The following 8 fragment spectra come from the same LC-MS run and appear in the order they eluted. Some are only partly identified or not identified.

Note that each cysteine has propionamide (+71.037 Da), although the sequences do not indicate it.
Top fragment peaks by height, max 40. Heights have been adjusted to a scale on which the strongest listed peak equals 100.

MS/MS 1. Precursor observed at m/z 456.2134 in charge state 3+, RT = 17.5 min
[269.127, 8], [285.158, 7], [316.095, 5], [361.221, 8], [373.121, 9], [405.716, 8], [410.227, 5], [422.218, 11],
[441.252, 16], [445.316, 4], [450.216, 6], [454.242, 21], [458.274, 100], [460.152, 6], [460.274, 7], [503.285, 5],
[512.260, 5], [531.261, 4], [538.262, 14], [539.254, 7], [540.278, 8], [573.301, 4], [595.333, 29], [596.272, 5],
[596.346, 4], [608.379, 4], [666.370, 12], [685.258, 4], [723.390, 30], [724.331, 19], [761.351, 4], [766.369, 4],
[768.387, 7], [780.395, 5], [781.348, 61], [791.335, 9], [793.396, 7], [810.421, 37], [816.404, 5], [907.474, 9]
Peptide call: S(-18.01)GSMDPSGAHPSVR 30%; else SGS(-18.01)MDPSGAHPSVR 30%; else SGSMD(-18.01)PSGAHPSVR 25%
Localization is not certain.
Interpreted peaks for the first candidate: 361.221 y3, 405.716 y8²⁺, 441.252 y4-NH3, 454.242 y9²⁺, 458.274 y4, 460.152 b5, 595.333 y5, 666.370 y6, 723.390 y7, 793.396 y8-NH3, 810.421 y8, 907.474 y9

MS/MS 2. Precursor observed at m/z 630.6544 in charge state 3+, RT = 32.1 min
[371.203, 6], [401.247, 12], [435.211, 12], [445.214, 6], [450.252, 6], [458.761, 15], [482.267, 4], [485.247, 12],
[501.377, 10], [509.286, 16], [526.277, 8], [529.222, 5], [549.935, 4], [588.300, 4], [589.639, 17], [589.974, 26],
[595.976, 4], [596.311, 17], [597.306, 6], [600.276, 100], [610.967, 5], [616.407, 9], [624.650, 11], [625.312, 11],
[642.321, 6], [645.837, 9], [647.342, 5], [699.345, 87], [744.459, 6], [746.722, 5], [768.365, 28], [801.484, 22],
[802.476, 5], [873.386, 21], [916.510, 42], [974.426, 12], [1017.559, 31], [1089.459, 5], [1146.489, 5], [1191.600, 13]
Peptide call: DRVNDVCTN(+0.98)GQDLIKK 99%
Calculated mass: 1888.9313 Da
Explained intensity: 74%
Bond coverage: 10 of 15
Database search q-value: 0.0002
Order taken from the database: D1-V3, L13-K16
Interpreted peaks: 371.203 b3, 401.247 y7²⁺, 450.252 y8-NH3²⁺, 458.761 y8²⁺, 485.247 b4, 501.377 y4, 509.286 y9²⁺, 596.311 y10²⁺, 600.276 b5, 616.407 y5, 624.650 prec-H2O³⁺, 645.837 y11²⁺, 699.345 b6, 744.459 y6, 801.484 y7, 873.386 b7, 916.510 y8, 974.426 b8, 1017.559 y9, 1089.459 b9, 1146.489 b10, 1191.600 y10

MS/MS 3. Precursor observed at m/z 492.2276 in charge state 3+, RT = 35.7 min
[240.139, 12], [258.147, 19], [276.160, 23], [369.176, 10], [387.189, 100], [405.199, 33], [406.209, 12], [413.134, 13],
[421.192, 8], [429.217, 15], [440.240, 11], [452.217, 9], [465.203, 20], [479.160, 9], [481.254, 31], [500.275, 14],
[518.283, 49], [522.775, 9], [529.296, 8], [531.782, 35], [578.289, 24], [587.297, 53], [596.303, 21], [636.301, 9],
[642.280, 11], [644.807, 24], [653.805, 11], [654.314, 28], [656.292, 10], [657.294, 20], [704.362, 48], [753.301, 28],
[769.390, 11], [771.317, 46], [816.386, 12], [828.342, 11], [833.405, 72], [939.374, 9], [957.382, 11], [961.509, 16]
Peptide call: no peptide assigned

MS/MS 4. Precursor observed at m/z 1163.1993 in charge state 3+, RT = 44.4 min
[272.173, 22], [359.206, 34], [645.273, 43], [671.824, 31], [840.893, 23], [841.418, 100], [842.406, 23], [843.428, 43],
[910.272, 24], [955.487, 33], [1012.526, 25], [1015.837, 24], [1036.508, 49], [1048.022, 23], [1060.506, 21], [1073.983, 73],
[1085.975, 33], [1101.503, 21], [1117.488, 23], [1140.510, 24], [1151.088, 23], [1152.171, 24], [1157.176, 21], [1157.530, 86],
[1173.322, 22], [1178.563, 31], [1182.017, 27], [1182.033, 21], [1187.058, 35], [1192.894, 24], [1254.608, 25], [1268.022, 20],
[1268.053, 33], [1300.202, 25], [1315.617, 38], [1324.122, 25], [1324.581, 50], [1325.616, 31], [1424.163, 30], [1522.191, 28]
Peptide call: VSEEAESQQQWDTSKGEQVSQN(+0.98)GLPAEQGSPR 30%; else VSEEAESQQQWDTSKGEQVSQNGLPAEQ(+0.98)GSPR 15%
Localization is not certain.
Interpreted peaks for the first candidate: 272.173 y2, 359.206 y3, 645.273 b6, 840.893 y16-NH3²⁺, 841.418 y8, 1073.983 b19²⁺, 1117.488 b20²⁺, 1157.530 prec-NH3³⁺, 1254.608 y12, 1522.191 y28²⁺

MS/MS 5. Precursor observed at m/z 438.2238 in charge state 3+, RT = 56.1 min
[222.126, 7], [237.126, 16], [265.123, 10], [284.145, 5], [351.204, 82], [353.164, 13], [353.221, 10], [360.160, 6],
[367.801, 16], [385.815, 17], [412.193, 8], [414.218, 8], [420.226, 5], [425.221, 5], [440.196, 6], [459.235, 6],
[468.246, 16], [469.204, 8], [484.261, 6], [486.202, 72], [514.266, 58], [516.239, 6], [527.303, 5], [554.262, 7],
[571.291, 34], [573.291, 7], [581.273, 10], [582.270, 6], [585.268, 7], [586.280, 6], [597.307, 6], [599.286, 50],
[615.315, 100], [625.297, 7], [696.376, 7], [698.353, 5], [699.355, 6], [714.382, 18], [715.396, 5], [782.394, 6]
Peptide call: (-18.01)-EKMDLVTYFGK 65%
Interpreted peaks: 222.126 b2-H2O, 351.204 y3, 353.164 b3-H2O, 360.160 MDL internal, 486.202 b4, 514.266 y4, 571.291 a5, 581.273 b5-H2O, 597.307 y5-H2O, 599.286 b5, 615.315 y5, 696.376 y6-H2O, 698.353 b6, 714.382 y6

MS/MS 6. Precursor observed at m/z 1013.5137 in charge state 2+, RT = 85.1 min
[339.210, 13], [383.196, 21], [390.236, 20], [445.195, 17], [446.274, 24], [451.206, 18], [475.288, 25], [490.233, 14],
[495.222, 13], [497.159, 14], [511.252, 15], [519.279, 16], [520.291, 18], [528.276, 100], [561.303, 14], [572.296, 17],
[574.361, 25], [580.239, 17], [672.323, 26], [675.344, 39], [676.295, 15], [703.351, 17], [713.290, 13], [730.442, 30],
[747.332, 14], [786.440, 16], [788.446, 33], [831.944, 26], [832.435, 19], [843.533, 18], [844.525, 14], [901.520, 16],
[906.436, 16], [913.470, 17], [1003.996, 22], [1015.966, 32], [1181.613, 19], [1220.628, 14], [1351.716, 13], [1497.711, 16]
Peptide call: ICYEEDENILGVVGGTLK as its M+3 isotope 85%; else ICYEEDEN(+0.98)ILGVVGGTLK as its M+2 isotope 5%
Deamidation and a 13C precursor both add about 1 Da.
Calculated mass: 2021.9980 Da
Explained intensity: 16%
Bond coverage: 6 of 17
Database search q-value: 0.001
Order taken from the database: I1-Y3, E5-I9, G11-V12, G14-K18
Interpreted peaks for the first candidate: 451.206 b3, 475.288 y5, 574.361 y6, 580.239 b4, 730.442 y8, 843.533 y9

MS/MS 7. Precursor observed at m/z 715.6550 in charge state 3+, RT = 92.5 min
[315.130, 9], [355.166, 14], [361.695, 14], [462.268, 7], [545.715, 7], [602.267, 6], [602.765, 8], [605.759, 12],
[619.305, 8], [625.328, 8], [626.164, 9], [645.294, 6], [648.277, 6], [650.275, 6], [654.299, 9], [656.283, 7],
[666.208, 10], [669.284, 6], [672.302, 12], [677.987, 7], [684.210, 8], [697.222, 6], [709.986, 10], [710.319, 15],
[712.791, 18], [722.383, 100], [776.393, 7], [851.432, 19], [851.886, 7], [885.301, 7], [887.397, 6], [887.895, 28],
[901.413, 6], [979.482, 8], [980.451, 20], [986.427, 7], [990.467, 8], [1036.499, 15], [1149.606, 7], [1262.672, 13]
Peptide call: DASVAEAWLLGQEPYLSSR and an iron(III) ion in place of three protons (+52.911 Da), position not fixed by the fragments 90%
Interpreted peaks: 315.130 GQE internal, 361.695 y6²⁺, 462.268 y4, 625.328 y5, 626.164 b6, 709.986 prec-NH3³⁺, 710.319 prec-NH3³⁺ M+1, 722.383 y6, 851.432 y7, 979.482 y8, 1036.499 y9, 1149.606 y10, 1262.672 y11

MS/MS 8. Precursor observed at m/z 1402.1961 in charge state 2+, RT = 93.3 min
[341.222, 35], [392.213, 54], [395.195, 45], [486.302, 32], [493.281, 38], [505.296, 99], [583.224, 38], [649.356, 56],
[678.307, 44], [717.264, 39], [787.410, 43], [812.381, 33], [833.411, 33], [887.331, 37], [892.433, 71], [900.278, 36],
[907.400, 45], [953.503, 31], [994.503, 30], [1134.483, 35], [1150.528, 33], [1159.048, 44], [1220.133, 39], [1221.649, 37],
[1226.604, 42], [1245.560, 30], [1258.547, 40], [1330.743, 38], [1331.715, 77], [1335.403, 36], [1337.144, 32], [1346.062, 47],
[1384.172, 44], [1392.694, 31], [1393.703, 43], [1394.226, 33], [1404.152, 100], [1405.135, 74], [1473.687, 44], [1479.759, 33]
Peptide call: SATLLYDQPLQVFTGSSSSSDLISGTK as its M+1 isotope 40%; else SATLLYDQPLQ(+0.98)VFTGSSSSSDLISGTK 30%
Deamidation and a 13C precursor both add about 1 Da.
Interpreted peaks for the first candidate: 392.213 y4, 505.296 y5, 649.356 b6, 892.433 b8, 994.503 y10, 1150.528 y22-NH3²⁺, 1159.048 y22²⁺, 1392.694 prec-H2O²⁺, 1473.687 y15

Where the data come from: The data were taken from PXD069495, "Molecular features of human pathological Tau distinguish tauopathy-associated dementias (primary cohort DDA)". The sample was taken from Homo sapiens. Experimental condition: material: cerebral cortex; clinical group: chronic traumatic encephalopathy; extract: sarkosyl-insoluble fraction. Proteolytic enzyme: trypsin. Note that the instrument was timsTOF Pro.